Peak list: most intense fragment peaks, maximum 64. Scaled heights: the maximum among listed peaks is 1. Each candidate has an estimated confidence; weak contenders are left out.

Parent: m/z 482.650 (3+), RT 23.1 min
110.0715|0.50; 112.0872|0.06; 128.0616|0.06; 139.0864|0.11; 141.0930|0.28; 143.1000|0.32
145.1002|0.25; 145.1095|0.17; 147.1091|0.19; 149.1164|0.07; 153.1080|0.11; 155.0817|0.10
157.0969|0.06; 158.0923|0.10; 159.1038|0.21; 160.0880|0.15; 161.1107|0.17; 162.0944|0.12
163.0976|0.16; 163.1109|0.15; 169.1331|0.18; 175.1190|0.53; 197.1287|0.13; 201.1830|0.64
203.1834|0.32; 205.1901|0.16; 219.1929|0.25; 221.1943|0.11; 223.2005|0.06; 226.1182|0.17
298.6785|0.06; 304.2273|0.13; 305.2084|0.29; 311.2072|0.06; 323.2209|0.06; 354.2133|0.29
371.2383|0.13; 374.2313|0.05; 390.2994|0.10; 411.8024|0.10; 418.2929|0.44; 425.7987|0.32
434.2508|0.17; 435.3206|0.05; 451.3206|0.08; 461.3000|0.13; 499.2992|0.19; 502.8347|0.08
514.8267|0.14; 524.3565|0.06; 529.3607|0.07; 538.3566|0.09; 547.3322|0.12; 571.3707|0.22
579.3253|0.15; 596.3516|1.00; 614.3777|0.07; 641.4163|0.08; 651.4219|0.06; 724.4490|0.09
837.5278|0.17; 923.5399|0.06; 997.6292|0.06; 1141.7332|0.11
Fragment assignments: 175.1190 [y_1] | 371.2383 [y_3] | 499.2992 [y_5] | 596.3516 [y_6] | 298.6785 [y_6^2] | 514.8267 [y_7^2] | 418.2929 [b_1] | 425.7987 [b_2^2] | 502.8347 [b_4^2] | 538.3566 [b_5^2] | 158.0923 [y_1-NH3] | 354.2133 [y_3-NH3] | 579.3253 [y_6-NH3] | 529.3607 [b_5-H2O^2] | 390.2994 [a_1] | 226.1182 [int(PGA)] | 112.0872 [immonium R-NH3]
Putative peptide: (itraq8)-LK(itraq8)PGAPVR [99%]
Chemical formula: C52[13C]14H116N18[15N]2O15; Calculated mass: 1444.9339 Da; Intensity explained: 35%; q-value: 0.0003; Source protein: Filamin-C (FLNC, Q14315); Residues: 262-269; Protein's organism: Homo sapiens; Precursor neutral mass: 1444.928 Da; Order not shown by the fragments: P6-V7

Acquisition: Organism: Homo sapiens. The study looks for proteins that differ in uterosacral ligament connective tissue between women with pelvic organ prolapse and control women. Tissue from four prolapse patients and four controls was labelled with iTRAQ, and the labelled samples were pooled and analysed together; candidates were checked by western blot. Sample conditions: material: uterosacral ligament connective tissue. The peptides result from digestion with trypsin. Source instrument: Q Exactive.